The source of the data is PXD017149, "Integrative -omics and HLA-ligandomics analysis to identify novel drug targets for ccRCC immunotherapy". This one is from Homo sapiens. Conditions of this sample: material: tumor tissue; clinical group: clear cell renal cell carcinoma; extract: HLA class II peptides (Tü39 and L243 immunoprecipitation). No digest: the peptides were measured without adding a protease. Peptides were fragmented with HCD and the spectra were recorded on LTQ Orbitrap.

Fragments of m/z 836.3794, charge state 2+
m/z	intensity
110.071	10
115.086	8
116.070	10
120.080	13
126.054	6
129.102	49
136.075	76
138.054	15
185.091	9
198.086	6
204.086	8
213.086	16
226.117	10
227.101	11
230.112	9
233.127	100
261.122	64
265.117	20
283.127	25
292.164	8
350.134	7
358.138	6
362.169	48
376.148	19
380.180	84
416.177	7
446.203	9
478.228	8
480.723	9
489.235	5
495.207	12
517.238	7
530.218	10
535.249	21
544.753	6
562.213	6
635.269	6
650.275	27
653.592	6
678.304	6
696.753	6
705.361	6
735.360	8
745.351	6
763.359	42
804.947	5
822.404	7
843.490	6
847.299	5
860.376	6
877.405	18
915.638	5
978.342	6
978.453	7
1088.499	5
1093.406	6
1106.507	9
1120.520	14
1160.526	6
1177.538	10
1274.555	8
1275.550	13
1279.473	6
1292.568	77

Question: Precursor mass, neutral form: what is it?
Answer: Evaluating 2 × (m/z − 1.00728) gives 1670.744 Da.

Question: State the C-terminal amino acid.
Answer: Threonine (T).

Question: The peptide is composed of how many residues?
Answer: 15 residues in total.

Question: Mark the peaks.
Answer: y2+ = 283.127, y3+ = 380.180, y4+ = 495.207, b5+ = 535.249, b6+ = 650.275, b7+ = 763.359, b8+ = 877.405, b9+ = 978.453, b10+ = 1106.507, b11+ = 1177.538, b12+ = 1292.568, y2-H2O+ = 265.117, y3-H2O+ = 362.169, b4-H2O+ = 446.203, b5-H2O+ = 517.238, b7-H2O+ = 745.351, b8-NH3+ = 860.376, b9-H2O++ = 480.723, b10-H2O+ = 1088.499, b10-H2O++ = 544.753, b11-NH3+ = 1160.526, b12-H2O+ = 1274.555, b12-NH3+ = 1275.550, a7+ = 735.360, DP-CO internal = 185.091, DP internal = 213.086, TQ internal = 230.112, PY-CO internal = 233.127, PY internal = 261.122, YK internal = 292.164, DPY internal = 376.148, TQAD internal = 416.177, DYKA internal = 478.228, imm. Y = 136.075

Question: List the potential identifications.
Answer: GDYKADINTQADPYT (confidence 0.99)

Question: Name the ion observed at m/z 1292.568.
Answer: Peak at m/z 1292.568, assigned b12+: the first 12 residues (GDYKADINTQAD), charge 1+.